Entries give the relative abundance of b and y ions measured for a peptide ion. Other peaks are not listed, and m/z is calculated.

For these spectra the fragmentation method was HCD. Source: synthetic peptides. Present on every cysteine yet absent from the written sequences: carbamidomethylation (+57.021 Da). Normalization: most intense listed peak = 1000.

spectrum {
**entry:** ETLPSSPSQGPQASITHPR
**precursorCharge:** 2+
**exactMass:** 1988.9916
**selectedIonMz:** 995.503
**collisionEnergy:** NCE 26
1) [272.17,220] y2
2) [344.18,10] b3
3) [409.23,60] y3
4) [510.28,70] y4
5) [615.30,40] b6
6) [623.36,20] y5
7) [688.36,130] y13++
8) [710.39,50] y6
9) [731.87,70] y14++
10) [781.43,30] y7
11) [823.92,1000] y16++
12) [880.46,150] y17++
13) [927.44,20] b9
14) [930.98,30] y18++
15) [984.46,20] b10
16) [1006.54,60] y9
17) [1063.56,120] y10
18) [1191.62,20] y11
19) [1280.61,20] b13
20) [1375.71,200] y13
21) [1462.74,20] y14
22) [1646.82,20] y16
23) [1718.83,30] b17
}

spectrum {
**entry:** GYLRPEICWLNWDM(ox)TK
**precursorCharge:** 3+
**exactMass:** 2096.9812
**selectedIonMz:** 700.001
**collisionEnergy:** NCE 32
1) [147.11,100] y1
2) [221.09,100] b2
3) [248.16,150] y2
4) [334.18,20] b3
5) [358.69,30] b6++
6) [395.20,260] y3
7) [415.23,100] b7++
8) [462.22,20] y7++
9) [490.28,250] b4
10) [495.25,240] b8++
11) [510.22,400] y4
12) [588.29,150] b9++
13) [644.83,40] b10++
14) [696.30,460] y5
15) [701.85,30] b11++
16) [716.37,650] b6
17) [810.35,1000] y6
18) [829.46,640] b7
19) [882.91,40] y13++
20) [923.43,380] y7
21) [939.46,80] y14++
22) [989.49,950] b8
23) [1109.51,170] y8
24) [1175.57,460] b9
25) [1269.54,40] y9
26) [1288.65,100] b10
27) [1402.69,40] b11
}

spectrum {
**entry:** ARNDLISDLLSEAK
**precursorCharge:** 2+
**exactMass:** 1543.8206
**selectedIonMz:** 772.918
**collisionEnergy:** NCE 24
1) [147.11,450] y1
2) [218.15,1000] y2
3) [228.15,60] b2
4) [347.19,180] y3
5) [434.22,480] y4
6) [443.22,50] b8++
7) [457.22,560] b4
8) [499.77,210] b9++
9) [547.31,160] y5
10) [556.31,120] b10++
11) [570.30,100] b5
12) [599.82,80] b11++
13) [660.39,780] y6
14) [664.35,160] b12++
15) [683.38,230] b6
16) [699.86,180] b13++
17) [770.42,90] b7
18) [775.42,70] y7
19) [862.45,230] y8
20) [885.44,910] b8
21) [975.54,60] y9
22) [998.53,290] b9
23) [1088.62,360] y10
24) [1111.61,460] b10
25) [1198.64,200] b11
26) [1203.65,70] y11
27) [1317.69,100] y12
28) [1327.69,650] b12
29) [1398.72,330] b13
}

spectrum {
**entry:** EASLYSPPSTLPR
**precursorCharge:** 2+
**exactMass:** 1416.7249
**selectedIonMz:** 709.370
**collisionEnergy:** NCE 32
1) [175.12,10] y1
2) [201.09,80] b2
3) [272.17,90] y2
4) [288.12,180] b3
5) [335.70,20] y6++
6) [384.22,210] y7++
7) [385.26,20] y3
8) [401.20,40] b4
9) [427.74,20] y8++
10) [486.30,20] y4
11) [564.27,20] b5
12) [573.34,30] y5
13) [670.39,150] y6
14) [767.44,1000] y7
15) [854.47,860] y8
16) [1017.54,590] y9
17) [1130.62,80] y10
18) [1217.65,50] y11
}